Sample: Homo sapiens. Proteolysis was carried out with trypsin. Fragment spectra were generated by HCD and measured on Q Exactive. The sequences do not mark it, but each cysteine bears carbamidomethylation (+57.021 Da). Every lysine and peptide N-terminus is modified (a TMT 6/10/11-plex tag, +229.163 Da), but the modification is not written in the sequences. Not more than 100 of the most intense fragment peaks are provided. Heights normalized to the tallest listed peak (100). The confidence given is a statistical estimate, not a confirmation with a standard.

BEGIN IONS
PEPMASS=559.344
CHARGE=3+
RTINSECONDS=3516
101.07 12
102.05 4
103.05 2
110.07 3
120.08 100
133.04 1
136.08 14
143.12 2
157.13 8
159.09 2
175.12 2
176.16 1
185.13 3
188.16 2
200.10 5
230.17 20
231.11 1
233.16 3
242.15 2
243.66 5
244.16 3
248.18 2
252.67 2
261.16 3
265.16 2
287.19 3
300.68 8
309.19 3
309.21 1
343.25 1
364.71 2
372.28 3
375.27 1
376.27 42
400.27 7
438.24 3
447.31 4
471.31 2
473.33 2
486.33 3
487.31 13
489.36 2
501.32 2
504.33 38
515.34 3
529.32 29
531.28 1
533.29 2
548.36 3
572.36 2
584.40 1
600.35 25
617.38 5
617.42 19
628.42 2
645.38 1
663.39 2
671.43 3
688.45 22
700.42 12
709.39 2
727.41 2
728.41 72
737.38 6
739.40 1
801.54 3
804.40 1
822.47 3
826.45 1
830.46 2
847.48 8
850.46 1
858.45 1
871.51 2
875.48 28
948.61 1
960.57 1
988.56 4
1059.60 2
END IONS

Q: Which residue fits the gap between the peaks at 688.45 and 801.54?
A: The spacing of 113.09 matches leucine or isoleucine (L/I), whose residue mass is 113.08.

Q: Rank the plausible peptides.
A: GIEAQFLALQK (prob. 0.99)

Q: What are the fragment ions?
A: 376.27 (y1); 504.33 (y2); 252.67 (y2 2+); 617.42 (y3); 309.21 (y3 2+); 688.45 (y4); 801.54 (y5); 948.61 (y6); 287.19 (b1); 400.27 (b2); 529.32 (b3); 600.35 (b4); 728.41 (b5); 875.48 (b6); 988.56 (b7); 1059.60 (b8); 486.33 (y2-H2O); 487.31 (y2-NH3); 244.16 (y2-NH3 2+); 671.43 (y4-NH3); 858.45 (b6-NH3); 372.28 (a2); 501.32 (a3); 572.36 (a4); 700.42 (a5); 847.48 (a6); 960.57 (a7); 157.13 (LA-CO internal); 185.13 (LA internal); 200.10 (AQ internal); 233.16 (FL-CO internal); 242.15 (LQ internal); 261.16 (FL internal); 101.07 (imm Q); 102.05 (imm E); 120.08 (imm F); 230.17 (cleaved tag)

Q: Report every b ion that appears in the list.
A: b1, b2, b3, b4, b5, b6, b7 and b8.